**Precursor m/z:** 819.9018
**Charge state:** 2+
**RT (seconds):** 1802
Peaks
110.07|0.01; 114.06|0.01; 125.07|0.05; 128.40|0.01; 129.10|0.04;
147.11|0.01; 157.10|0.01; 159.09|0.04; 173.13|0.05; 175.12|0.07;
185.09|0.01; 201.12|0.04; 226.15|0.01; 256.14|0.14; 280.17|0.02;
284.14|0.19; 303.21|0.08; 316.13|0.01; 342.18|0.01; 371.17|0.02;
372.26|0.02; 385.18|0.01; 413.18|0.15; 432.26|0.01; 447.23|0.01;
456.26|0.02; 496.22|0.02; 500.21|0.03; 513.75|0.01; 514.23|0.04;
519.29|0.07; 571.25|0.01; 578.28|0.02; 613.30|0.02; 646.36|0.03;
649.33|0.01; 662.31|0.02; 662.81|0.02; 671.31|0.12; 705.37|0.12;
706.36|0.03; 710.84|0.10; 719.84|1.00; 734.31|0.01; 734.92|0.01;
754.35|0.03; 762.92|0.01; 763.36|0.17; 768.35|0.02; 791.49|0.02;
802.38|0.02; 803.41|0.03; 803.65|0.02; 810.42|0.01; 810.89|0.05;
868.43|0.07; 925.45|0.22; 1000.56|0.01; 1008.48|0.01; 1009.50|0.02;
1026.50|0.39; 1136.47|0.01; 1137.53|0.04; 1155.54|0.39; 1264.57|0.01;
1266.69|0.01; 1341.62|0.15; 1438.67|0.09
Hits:
1. LSPWETGYWSEKR, probability 0.99
Elemental formula: C76H107N19O22 | Theoretical neutral mass: 1637.7838 Da | Mass error: +3.2 ppm | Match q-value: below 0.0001 | Residues whose order the peaks leave open: none
Ions assigned: 175.12 -> y1, 303.21 -> y2, 432.26 -> y3, 519.29 -> y4, 705.37 -> y5, 868.43 -> y6, 925.45 -> y7, 1026.50 -> y8, 513.75 -> y8^2, 1155.54 -> y9, 578.28 -> y9^2, 1341.62 -> y10, 671.31 -> y10^2, 1438.67 -> y11, 719.84 -> y11^2, 763.36 -> y12^2, 201.12 -> b2, 613.30 -> b5, 1137.53 -> y9-H2O, 662.31 -> y10-H2O^2, 662.81 -> y10-NH3^2, 710.84 -> y11-H2O^2, 754.35 -> y12-H2O^2, 280.17 -> b3-H2O, 173.13 -> a2, 810.89 -> p-H2O^2, 157.10 -> internal-SP-CO, 185.09 -> internal-SP, 256.14 -> internal-PW-CO, 284.14 -> internal-PW, 316.13 -> internal-WE, 371.17 -> internal-SPW, 413.18 -> internal-PWE, 500.21 -> internal-SPWE, 514.23 -> internal-PWET, 571.25 -> internal-PWETG, 159.09 -> immonium W

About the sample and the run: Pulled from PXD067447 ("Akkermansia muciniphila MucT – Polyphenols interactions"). The sample was taken from Akkermansia muciniphila ATCC BAA-835. Digested with trypsin. Peptides were fragmented with HCD and the spectra were recorded on Orbitrap Exploris 480.